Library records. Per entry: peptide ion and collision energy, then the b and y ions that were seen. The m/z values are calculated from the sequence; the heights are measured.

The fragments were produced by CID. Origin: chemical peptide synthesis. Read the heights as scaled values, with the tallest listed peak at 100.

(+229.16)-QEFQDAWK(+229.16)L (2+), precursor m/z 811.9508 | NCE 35
<peaks>
1. 358.229 8 [b1]
2. 487.271 14 [b2]
3. 489.360 11 [y2]
4. 633.340 2 [y8²⁺]
5. 634.340 7 [b3]
6. 675.439 9 [y3]
7. 746.476 100 [y4]
8. 762.398 9 [b4]
9. 861.503 8 [y5]
10. 877.425 58 [b5]
11. 948.462 10 [b6]
12. 989.562 6 [y6]
13. 1134.542 7 [b7]
14. 1136.630 14 [y7]
15. 1265.673 8 [y8]
</peaks>

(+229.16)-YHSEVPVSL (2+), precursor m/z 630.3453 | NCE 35
<peaks>
1. 219.134 2 [y2]
2. 373.687 2 [b4²⁺]
3. 415.255 44 [y4]
4. 423.221 18 [b5²⁺]
5. 471.748 26 [b6²⁺]
6. 514.324 4 [y5]
7. 521.282 45 [b7²⁺]
8. 530.292 3 [b2]
9. 564.798 23 [b8²⁺]
10. 746.367 8 [b4]
11. 845.435 100 [b5]
12. 1041.557 3 [b7]
</peaks>

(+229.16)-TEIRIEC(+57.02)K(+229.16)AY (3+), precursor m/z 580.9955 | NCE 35
<peaks>
1. 182.081 2 [y1]
2. 253.118 3 [y2]
3. 331.218 5 [b1]
4. 365.226 12 [b4²⁺]
5. 421.768 3 [b5²⁺]
6. 450.228 1 [y5²⁺]
7. 460.260 57 [b2]
8. 486.290 25 [b6²⁺]
9. 566.305 11 [b7²⁺]
10. 573.345 3 [b3]
11. 610.376 5 [y3]
12. 641.363 100 [y8²⁺]
13. 705.884 6 [y9²⁺]
14. 770.407 22 [y4]
15. 899.449 6 [y5]
16. 971.572 1 [b6]
17. 1012.534 6 [y6]
</peaks>

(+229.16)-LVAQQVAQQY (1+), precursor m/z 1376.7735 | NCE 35
<peaks>
1. 442.323 9 [b2]
2. 513.360 10 [b3]
3. 641.418 23 [b4]
4. 736.362 1 [y6]
5. 769.477 61 [b5]
6. 864.421 1 [y7]
7. 868.545 83 [b6]
8. 935.458 1 [y8]
9. 939.582 65 [b7]
10. 1034.526 1 [y9]
11. 1067.641 87 [b8]
12. 1195.700 100 [b9]
</peaks>

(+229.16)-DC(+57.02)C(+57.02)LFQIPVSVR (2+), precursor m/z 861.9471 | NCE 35
<peaks>
1. 274.187 2 [y2]
2. 345.197 20 [b1]
3. 361.219 6 [y3]
4. 460.288 2 [y4]
5. 473.279 3 [y8²⁺]
6. 505.228 9 [b2]
7. 529.821 1 [y9²⁺]
8. 557.341 100 [y5]
9. 609.837 1 [y10²⁺]
10. 665.258 21 [b3]
11. 670.425 23 [y6]
12. 778.343 35 [b4]
13. 798.483 27 [y7]
14. 925.411 29 [b5]
15. 945.552 33 [y8]
16. 1053.469 90 [b6]
17. 1058.636 17 [y9]
18. 1166.554 100 [b7]
19. 1218.666 15 [y10]
20. 1263.606 2 [b8]
21. 1362.675 12 [b9]
22. 1378.697 35 [y11]
23. 1449.707 3 [b10]
24. 1548.775 11 [b11]
</peaks>

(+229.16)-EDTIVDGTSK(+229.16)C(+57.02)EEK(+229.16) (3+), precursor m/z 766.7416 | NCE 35
<peaks>
1. 359.213 4 [b1]
2. 376.276 8 [y1]
3. 474.240 19 [b2]
4. 505.318 5 [y2]
5. 575.287 6 [b3]
6. 576.328 4 [y5²⁺]
7. 619.844 6 [y6²⁺]
8. 634.361 2 [y3]
9. 670.368 2 [y7²⁺]
10. 688.371 7 [b4]
11. 698.879 100 [y8²⁺]
12. 752.917 4 [b10²⁺]
13. 756.392 2 [y9²⁺]
14. 787.440 5 [b5]
15. 794.392 4 [y4]
16. 805.927 6 [y10²⁺]
17. 832.932 1 [b11²⁺]
18. 862.469 5 [y11²⁺]
19. 897.453 8 [b12²⁺]
20. 902.467 46 [b6]
21. 912.992 26 [y12²⁺]
22. 959.488 1 [b7]
23. 961.974 13 [b13²⁺]
24. 970.506 11 [y13²⁺]
25. 1060.536 1 [b8]
26. 1238.682 2 [y6]
27. 1396.751 1 [y8]
</peaks>

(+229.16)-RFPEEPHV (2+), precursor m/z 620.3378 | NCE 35
<peaks>
1. 255.145 9 [y2]
2. 352.198 23 [y3]
3. 380.221 3 [b4²⁺]
4. 386.271 5 [b1]
5. 444.742 22 [b5²⁺]
6. 481.241 3 [y4]
7. 493.269 9 [b6²⁺]
8. 533.340 6 [b2]
9. 561.798 100 [b7²⁺]
10. 707.336 6 [y6]
11. 759.435 17 [b4]
12. 854.404 4 [y7]
13. 888.478 49 [b5]
14. 985.530 5 [b6]
</peaks>

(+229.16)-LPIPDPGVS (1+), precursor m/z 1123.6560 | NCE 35
<peaks>
1. 343.254 6 [b1]
2. 359.193 4 [y4]
3. 440.307 2 [b2]
4. 553.391 21 [b3]
5. 571.272 9 [y6]
6. 765.471 100 [b5]
7. 781.409 17 [y8]
8. 919.545 2 [b7]
9. 1018.613 17 [b8]
</peaks>

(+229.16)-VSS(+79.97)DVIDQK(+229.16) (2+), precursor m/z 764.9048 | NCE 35
<peaks>
1. 329.239 7 [b1]
2. 376.276 15 [y1]
3. 416.271 5 [b2]
4. 473.774 4 [y6²⁺]
5. 504.334 68 [y2]
6. 583.269 2 [b3]
7. 600.789 14 [y8²⁺]
8. 619.361 13 [y3]
9. 698.296 24 [b4]
10. 732.445 100 [y4]
11. 797.364 9 [b5]
12. 831.514 30 [y5]
13. 910.448 12 [b6]
14. 946.541 22 [y6]
15. 1025.475 37 [b7]
16. 1113.539 2 [y7]
17. 1153.534 4 [b8]
18. 1200.571 3 [y8]
</peaks>

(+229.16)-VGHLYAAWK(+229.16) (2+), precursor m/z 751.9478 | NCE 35
<peaks>
1. 329.239 18 [b1]
2. 352.718 3 [y4²⁺]
3. 376.276 50 [y1]
4. 386.260 10 [b2]
5. 400.237 4 [b5²⁺]
6. 434.250 5 [y5²⁺]
7. 435.755 4 [b6²⁺]
8. 471.274 16 [b7²⁺]
9. 490.792 4 [y6²⁺]
10. 523.319 53 [b3]
11. 562.355 53 [y2]
12. 564.314 5 [b8²⁺]
13. 587.832 17 [y8²⁺]
14. 633.392 79 [y3]
15. 636.403 73 [b4]
16. 704.429 100 [y4]
17. 799.466 34 [b5]
18. 867.493 73 [y5]
19. 870.503 24 [b6]
20. 941.541 42 [b7]
21. 980.577 34 [y6]
22. 1117.636 16 [y7]
23. 1127.620 16 [b8]
24. 1174.657 35 [y8]
</peaks>

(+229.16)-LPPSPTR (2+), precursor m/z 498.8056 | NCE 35
<peaks>
1. 175.119 7 [y1]
2. 230.629 33 [y4²⁺]
3. 327.682 3 [y6²⁺]
4. 343.254 52 [b1]
5. 373.219 2 [y3]
6. 440.307 3 [b2]
7. 460.251 3 [y4]
8. 557.304 5 [y5]
9. 624.392 14 [b4]
10. 654.357 100 [y6]
11. 822.492 6 [b6]
</peaks>